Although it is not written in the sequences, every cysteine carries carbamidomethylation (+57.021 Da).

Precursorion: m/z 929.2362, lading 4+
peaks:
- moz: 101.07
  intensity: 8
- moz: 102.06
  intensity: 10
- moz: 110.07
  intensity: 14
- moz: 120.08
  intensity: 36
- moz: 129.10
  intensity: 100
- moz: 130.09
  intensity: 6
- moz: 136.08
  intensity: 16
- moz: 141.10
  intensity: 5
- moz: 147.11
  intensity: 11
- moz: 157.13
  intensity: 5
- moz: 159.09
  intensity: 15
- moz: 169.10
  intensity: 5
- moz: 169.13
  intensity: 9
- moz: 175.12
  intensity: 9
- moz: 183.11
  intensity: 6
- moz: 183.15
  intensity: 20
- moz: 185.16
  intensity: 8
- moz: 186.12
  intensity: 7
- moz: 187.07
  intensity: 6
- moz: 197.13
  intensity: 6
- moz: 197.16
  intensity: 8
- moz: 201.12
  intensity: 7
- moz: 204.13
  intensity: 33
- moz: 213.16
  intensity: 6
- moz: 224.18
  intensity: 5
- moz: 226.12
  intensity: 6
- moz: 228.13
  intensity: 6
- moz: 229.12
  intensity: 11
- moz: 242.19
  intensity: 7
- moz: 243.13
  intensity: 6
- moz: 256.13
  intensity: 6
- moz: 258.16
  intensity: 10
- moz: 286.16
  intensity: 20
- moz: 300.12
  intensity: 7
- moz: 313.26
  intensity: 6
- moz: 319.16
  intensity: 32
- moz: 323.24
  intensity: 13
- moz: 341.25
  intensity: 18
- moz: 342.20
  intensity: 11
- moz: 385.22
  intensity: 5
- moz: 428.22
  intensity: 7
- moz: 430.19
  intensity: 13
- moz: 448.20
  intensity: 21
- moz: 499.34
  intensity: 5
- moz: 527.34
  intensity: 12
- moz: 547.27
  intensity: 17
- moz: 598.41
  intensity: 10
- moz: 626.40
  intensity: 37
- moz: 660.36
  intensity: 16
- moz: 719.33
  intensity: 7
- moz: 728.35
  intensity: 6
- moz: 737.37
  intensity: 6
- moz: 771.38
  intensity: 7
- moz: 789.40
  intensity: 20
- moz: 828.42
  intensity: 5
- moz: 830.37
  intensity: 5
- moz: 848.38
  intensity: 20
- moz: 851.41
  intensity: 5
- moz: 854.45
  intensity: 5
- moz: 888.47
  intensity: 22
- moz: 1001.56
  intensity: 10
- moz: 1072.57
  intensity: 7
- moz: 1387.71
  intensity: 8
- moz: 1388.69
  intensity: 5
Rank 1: KLVWVPSDKSGFEPASLKEEVGEEAIVELVEN(+0.98)GK
Confidence in the match: 0.90
Modifications: deamidation on N32
Molecular formula: C167H265N39O56
Protein match: Myosin-9 (MYH9, P35579)
Residues: 30-63
Protein's organism: Homo sapiens
Measured neutral mass: 3712.916 Da
Residues the ladder does not order: K1-L2, P6-V21, G22-A25
What each peak is: {"102.06": "immonium E", "120.08": "immonium F", "129.10": "y1-H2O", "130.09": "y1-NH3", "141.10": "int PA-CO", "147.11": "y1", "159.09": "immonium W", "169.10": "int PA", "169.13": "int VP-CO", "183.11": "int SL-H2O", "185.16": "int LV-CO", "186.12": "y2-H2O", "187.07": "int GE", "197.13": "int VP", "201.12": "int SL", "204.13": "y2", "213.16": "int LV", "224.18": "b2-H2O", "229.12": "int EV", "242.19": "b2", "243.13": "int EL", "256.13": "int PAS", "258.16": "int VW-CO", "286.16": "int VW", "300.12": "int PSD", "313.26": "a3", "319.16": "y3", "323.24": "b3-H2O", "341.25": "b3", "342.20": "int IVE", "385.22": "int VWV", "428.22": "int PSDK", "430.19": "y4-H2O", "448.20": "y4", "527.34": "b4", "547.27": "y5", "598.41": "a5", "626.40": "b5", "660.36": "y6", "771.38": "y7-H2O", "789.40": "y7", "888.47": "y8", "1001.56": "y9", "1387.71": "y13"}

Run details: The sample derives from Homo sapiens. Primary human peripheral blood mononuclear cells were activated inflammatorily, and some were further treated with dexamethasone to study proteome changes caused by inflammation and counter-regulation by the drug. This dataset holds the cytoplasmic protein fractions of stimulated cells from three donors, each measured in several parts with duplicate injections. Sample details: material: peripheral blood mononuclear cells; treatment: inflammatory stimulation; extract: cytoplasmic protein fraction; method: Q Exactive, shotgun LC-MS/MS. Enzymatic digestion was performed using trypsin. Fragmentation method: HCD.